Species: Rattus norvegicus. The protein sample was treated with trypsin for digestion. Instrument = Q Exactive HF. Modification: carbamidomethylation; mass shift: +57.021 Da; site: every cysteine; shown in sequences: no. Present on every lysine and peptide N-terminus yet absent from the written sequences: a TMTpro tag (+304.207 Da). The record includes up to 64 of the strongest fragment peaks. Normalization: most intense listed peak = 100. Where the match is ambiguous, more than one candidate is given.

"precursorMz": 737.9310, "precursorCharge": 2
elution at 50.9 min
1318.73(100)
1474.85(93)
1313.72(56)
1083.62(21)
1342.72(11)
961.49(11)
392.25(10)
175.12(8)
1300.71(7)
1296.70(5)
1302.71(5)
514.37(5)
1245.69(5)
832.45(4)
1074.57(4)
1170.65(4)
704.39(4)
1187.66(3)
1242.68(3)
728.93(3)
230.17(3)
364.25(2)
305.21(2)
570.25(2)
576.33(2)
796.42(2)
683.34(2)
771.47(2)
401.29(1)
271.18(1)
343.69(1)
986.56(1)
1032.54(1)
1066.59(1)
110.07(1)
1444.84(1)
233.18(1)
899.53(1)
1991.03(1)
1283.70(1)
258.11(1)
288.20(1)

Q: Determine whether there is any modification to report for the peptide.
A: No modification to report.

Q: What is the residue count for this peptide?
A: 10 amino acid residues.

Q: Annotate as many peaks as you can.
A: 175.12 is y1; 288.20 is y2; 401.29 is y3; 514.37 is y4; 771.47 is y6; 899.53 is y7; 986.56 is y8; 1083.62 is y9; 392.25 is b1; 576.33 is b3; 704.39 is b4; 832.45 is b5; 961.49 is b6; 1074.57 is b7; 1187.66 is b8; 271.18 is y2-NH3; 1066.59 is y9-NH3; 364.25 is a1; 728.93 is precursor-H2O^2; 1474.85 is precursor; 570.25 is int(PSQQE); 683.34 is int(PSQQEI); 305.21 is cleaved tag

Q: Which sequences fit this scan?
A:
* SPSQQEILLR, very high

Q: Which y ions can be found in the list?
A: y1, y2, y3, y4, y6, y7, y8 and y9.

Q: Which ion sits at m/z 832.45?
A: The peak at m/z 832.45 is b5: the first 5 residues (SPSQQ), charge 1+.

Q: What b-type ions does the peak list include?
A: b1, b3, b4, b5, b6, b7 and b8.

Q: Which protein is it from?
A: Diacylglycerol lipase-alpha (Dagla, Q5YLM1), residues 954 to 963.